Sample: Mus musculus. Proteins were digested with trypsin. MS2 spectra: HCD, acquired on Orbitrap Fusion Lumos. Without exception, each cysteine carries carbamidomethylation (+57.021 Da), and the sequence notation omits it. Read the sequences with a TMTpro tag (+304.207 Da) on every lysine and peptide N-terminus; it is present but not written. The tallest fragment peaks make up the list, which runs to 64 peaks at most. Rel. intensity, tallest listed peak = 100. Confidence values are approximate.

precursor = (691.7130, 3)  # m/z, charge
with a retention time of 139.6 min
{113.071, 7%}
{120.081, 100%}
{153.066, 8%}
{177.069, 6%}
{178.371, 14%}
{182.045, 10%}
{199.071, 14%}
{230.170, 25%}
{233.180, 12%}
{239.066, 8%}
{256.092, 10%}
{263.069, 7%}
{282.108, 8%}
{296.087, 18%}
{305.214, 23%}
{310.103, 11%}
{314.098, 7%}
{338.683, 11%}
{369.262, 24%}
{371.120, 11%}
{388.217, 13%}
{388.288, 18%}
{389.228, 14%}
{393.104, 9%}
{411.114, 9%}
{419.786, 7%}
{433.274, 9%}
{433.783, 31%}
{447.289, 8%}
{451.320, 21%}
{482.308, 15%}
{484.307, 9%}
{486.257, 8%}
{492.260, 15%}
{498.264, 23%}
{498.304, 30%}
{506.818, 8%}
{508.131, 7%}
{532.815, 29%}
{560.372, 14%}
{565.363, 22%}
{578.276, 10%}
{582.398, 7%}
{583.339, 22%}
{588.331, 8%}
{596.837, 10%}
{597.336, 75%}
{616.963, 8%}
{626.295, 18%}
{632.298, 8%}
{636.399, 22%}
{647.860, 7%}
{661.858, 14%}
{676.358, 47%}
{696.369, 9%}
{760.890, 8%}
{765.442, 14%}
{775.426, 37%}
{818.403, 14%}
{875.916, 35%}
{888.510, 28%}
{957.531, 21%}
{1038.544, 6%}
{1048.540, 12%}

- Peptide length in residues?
  12 residues long.

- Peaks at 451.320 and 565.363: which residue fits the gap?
  Gap of 114.043 observed, consistent with residue mass 114.043 for asparagine (N).

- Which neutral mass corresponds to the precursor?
  2072.117 Da, obtained as 3 × (m/z − 1.00728).

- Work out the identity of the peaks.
  y1 +K = 451.320, y2 +N = 565.363, y3 +A = 636.399, y4 +E = 765.442, b1 +Q = 433.274, b3 +QD = 676.358, b4 +V = 775.426, b5 +L = 888.510, b6 +C = 1048.540, F immonium = 120.081, cleaved tag = 305.214

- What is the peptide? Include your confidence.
  * QQDVLCFLEANK	very strong